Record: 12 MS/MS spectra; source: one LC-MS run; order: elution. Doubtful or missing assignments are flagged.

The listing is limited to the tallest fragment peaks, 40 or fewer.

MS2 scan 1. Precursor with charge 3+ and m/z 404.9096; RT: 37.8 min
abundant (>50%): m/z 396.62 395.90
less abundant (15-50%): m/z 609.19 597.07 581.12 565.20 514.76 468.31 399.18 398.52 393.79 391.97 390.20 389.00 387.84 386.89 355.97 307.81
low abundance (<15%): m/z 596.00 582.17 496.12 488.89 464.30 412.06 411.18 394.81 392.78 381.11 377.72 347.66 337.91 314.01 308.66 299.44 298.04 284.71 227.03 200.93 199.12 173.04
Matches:
* LSPAARNILEK picked at isotope +1, 95%
PTMs: none | Chemical formula: C53H94N16O16 | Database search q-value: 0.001 | Observed mass: 1211.707 Da (M+1 peak)
Matched peaks: [(173.04, "a2"), (200.93, "b2"), (298.04, "b3"), (386.89, "y6^2+"), (389.00, "y3"), (398.52, "p-H2O^3+")]

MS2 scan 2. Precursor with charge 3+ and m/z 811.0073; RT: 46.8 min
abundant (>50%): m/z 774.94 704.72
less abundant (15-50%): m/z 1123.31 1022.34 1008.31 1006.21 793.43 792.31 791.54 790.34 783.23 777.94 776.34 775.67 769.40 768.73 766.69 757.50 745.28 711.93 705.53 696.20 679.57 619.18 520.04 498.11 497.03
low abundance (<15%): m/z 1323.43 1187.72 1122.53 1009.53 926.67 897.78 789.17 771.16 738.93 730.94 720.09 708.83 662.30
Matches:
* GSFQC(cam)GPC(cam)QPGFVGDQTSGC(cam)QR picked at isotope +1, 35%
Observed mass: 2430.000 Da (M+1 peak)
Matched peaks: [(520.04, "y4"), (662.30, "b12^2+"), (704.72, "y13^2+"), (711.93, "b13^2+"), (768.73, "y14^2+"), (897.78, "y16^2+"), (1006.21, "y18^2+"), (1008.31, "y9"), (1022.34, "b9"), (1323.43, "b12")]

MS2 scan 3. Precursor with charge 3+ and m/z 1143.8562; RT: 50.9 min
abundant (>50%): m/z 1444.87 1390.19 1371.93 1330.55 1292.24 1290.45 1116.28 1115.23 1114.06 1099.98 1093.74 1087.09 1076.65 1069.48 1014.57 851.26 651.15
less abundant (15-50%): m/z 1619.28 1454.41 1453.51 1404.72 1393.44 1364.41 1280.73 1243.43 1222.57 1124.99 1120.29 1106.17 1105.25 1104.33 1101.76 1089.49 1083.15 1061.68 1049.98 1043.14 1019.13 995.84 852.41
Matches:
* RQESEAFSQASATSYQQQASQTYSLGASSSSR picked at isotope +1, 50%
* RQESEAFSQASATSYQQ(deam)QASQTYSLGASSSSR, 15%
* RQESEAFSQASATSYQ(deam)QQASQTYSLGASSSSR, 10%
* RQESEAFSQASATSYQQQ(deam)ASQTYSLGASSSSR, 10%
Observed mass: 3428.547 Da (M+1 peak)
Matched peaks under the best match: [(651.15, "y7"), (851.26, "y9"), (852.41, "y9 isotope"), (1014.57, "b18^2+ or y10"), (1049.98, "b19^2+"), (1069.48, "y20^2+"), (1093.74, "b20^2+"), (1104.33, "y21^2+"), (1115.23, "y11"), (1243.43, "y12"), (1330.55, "y13"), (1364.41, "y26^2+"), (1393.44, "b13"), (1453.51, "b27^2+")]

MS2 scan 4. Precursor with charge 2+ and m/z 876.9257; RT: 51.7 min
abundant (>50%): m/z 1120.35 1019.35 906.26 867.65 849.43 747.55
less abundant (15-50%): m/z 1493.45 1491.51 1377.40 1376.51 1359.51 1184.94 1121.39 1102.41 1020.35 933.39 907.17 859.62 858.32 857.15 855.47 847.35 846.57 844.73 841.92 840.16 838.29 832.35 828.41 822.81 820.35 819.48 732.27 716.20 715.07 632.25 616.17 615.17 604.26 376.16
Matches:
* SGNPYITLSSQDIN(deam)NK picked at isotope +1, 70%
Observed mass: 1751.837 Da (M+1 peak)
Matched peaks: [(376.16, "y3"), (604.26, "y5"), (615.17, "b6-NH3"), (616.17, "b6-NH3 isotope"), (632.25, "b6"), (715.07, "b7-H2O or y6-NH3"), (716.20, "b7-NH3"), (732.27, "y6"), (747.55, "y13^2+"), (819.48, "y7"), (820.35, "y7 isotope"), (828.41, "b8-H2O"), (846.57, "b8"), (867.65, "p-H2O^2+"), (906.26, "y8"), (907.17, "y8 isotope"), (933.39, "b9"), (1019.35, "y9"), (1102.41, "y10-H2O"), (1120.35, "y10"), (1121.39, "y10 isotope"), (1359.51, "b13-NH3"), (1376.51, "b13"), (1377.40, "b13 isotope"), (1491.51, "b14"), (1493.45, "y13")]

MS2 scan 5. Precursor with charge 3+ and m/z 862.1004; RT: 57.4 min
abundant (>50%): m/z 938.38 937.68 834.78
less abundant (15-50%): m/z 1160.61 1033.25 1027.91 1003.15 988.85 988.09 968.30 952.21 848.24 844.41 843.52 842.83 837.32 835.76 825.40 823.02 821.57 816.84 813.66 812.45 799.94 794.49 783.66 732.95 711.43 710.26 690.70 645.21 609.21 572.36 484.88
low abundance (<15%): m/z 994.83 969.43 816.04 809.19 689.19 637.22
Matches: unidentified
Observed mass: 2583.279 Da

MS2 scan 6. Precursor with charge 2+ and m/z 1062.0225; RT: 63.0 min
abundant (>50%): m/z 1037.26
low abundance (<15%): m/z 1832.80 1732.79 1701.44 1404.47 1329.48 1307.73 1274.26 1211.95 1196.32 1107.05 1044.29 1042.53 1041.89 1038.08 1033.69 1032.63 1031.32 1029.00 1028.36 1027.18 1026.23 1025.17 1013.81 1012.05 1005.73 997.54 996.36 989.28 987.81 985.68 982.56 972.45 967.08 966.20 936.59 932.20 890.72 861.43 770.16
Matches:
* YQVITNGGQCEAELIVEEK, 60%
Observed mass: 2122.030 Da
Matched peaks: [(1042.53, "y9-NH3"), (1732.79, "y16")]

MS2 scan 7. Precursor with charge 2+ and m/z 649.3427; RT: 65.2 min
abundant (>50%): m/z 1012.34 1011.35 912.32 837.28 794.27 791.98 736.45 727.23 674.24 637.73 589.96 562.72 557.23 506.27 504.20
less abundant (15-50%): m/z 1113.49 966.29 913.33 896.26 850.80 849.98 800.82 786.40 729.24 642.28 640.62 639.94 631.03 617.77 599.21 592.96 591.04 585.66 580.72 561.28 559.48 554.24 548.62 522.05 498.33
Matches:
* IAFQ(deam)YGITDLR, 99%
PTMs: deamidation on Q4 | Chemical formula: C60H92N14O18 | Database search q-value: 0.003 | Observed mass: 1296.671 Da
Matched peaks: [(504.20, "y4"), (557.23, "y9^2+"), (674.24, "y6"), (794.27, "b7"), (837.28, "y7"), (966.29, "y8"), (1113.49, "y9")]

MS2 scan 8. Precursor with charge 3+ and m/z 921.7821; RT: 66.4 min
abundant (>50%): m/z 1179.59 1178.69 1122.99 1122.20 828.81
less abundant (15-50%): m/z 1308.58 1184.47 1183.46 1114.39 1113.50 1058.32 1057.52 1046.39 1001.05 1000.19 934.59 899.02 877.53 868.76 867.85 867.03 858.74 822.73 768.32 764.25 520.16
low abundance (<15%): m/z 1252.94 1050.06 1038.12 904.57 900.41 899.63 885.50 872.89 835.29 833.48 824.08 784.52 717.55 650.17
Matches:
* YDKIEDMAMMTHLHEPAVLYNLK picked at isotope +1, 90%
PTMs: none | Chemical formula: C123H192N30O36S3 | Observed mass: 2762.324 Da (M+1 peak)
Matched peaks: [(520.16, "b4"), (650.17, "y5"), (717.55, "y12^2+"), (764.25, "b6"), (768.32, "y13^2+"), (828.81, "y21^3+"), (833.48, "y14^2+"), (858.74, "b14^2+"), (872.89, "b22^3+"), (899.02, "y15^2+"), (934.59, "y16^2+"), (1000.19, "y17^2+"), (1046.39, "y9"), (1057.52, "y18^2+"), (1113.50, "b19^2+"), (1122.20, "y19^2+"), (1178.69, "y20^2+"), (1183.46, "y10"), (1184.47, "y10 isotope"), (1308.58, "b22^2+")]

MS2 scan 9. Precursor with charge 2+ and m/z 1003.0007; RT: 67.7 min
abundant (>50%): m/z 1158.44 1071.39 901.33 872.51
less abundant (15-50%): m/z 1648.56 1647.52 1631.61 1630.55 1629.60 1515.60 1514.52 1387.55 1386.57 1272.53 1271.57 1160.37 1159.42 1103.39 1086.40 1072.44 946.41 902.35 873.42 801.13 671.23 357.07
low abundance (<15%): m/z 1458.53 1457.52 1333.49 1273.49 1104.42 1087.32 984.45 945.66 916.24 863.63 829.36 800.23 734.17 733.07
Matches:
* IFNN(deam)GADLSGITEENAPLK picked at isotope +1, 85%
* IFN(deam)N(deam)GADLSGITEENAPLK, 5%
PTMs: deamidation on N4 | Chemical formula: C87H138N22O32 | Observed mass: 2003.987 Da (M+1 peak)
Matched peaks under the best match: [(357.07, "y3 or b3-H2O"), (671.23, "y6"), (733.07, "b7"), (800.23, "y7"), (829.36, "b8-NH3"), (872.51, "y17^2+"), (901.33, "y8"), (902.35, "y8 isotope"), (916.24, "b9-NH3"), (946.41, "y18^2+"), (1071.39, "y10"), (1072.44, "y10 isotope"), (1086.40, "b11-NH3"), (1087.32, "b11-NH3 isotope"), (1103.39, "b11"), (1104.42, "b11 isotope"), (1158.44, "y11"), (1159.42, "y11 isotope"), (1271.57, "y12"), (1272.53, "y12 isotope"), (1333.49, "b13"), (1386.57, "y13"), (1387.55, "y13 isotope"), (1457.52, "y14"), (1458.53, "y14 isotope"), (1514.52, "y15"), (1515.60, "y15 isotope"), (1629.60, "y16"), (1630.55, "y16 isotope"), (1647.52, "b16"), (1648.56, "b16 isotope")]

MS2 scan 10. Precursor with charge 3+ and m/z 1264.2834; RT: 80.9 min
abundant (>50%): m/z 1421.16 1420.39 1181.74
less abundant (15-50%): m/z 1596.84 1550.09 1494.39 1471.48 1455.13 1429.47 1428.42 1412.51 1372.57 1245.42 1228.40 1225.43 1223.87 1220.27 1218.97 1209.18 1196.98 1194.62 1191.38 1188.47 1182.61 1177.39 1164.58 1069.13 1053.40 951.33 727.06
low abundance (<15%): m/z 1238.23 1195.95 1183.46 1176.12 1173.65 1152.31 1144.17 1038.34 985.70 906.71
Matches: no peptide assigned
Observed mass: 3789.828 Da

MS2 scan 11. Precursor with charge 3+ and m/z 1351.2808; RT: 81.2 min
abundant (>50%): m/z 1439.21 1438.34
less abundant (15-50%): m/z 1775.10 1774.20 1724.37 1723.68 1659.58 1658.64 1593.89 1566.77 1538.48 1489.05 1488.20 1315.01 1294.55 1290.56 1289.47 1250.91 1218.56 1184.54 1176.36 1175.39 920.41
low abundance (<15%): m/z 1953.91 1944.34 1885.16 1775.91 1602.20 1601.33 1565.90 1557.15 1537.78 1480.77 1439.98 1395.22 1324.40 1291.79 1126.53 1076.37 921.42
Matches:
* GILGYTEDQVVSC(cam)DFN(deam)SNSHSSTFDAGAGIALNDNFVK picked at isotope +1, 75%
* GILGYTEDQ(deam)VVSC(cam)DFN(deam)SNSHSSTFDAGAGIALNDNFVK, 5%
Observed mass: 4050.821 Da (M+1 peak)
Matched peaks under the best match: [(920.41, "y8"), (921.42, "y8 isotope"), (1076.37, "b10"), (1126.53, "y22^2+"), (1175.39, "b11"), (1176.36, "b11 isotope"), (1184.54, "y23^2+"), (1218.56, "y12"), (1289.47, "y13"), (1290.56, "y13 isotope"), (1315.01, "y25^2+ or b24-H2O^2+"), (1324.40, "b24^2+"), (1395.22, "y26^2+"), (1438.34, "y27^2+"), (1488.20, "y28^2+"), (1537.78, "y29^2+"), (1557.15, "b30-H2O^2+"), (1565.90, "b30^2+"), (1659.58, "y31^2+"), (1723.68, "y32^2+"), (1774.20, "y33^2+")]

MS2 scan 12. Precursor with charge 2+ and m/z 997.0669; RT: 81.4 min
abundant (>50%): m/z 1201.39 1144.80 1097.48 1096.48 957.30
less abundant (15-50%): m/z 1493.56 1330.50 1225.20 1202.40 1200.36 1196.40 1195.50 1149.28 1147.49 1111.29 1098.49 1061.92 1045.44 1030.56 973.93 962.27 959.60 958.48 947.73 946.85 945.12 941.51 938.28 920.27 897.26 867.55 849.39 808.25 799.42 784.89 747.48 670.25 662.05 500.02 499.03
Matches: unknown
Observed mass: 1992.119 Da

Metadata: Proteins were proteolysed with trypsin. The fragmentation method was CID. Fragment tolerance: 0.5 m/z.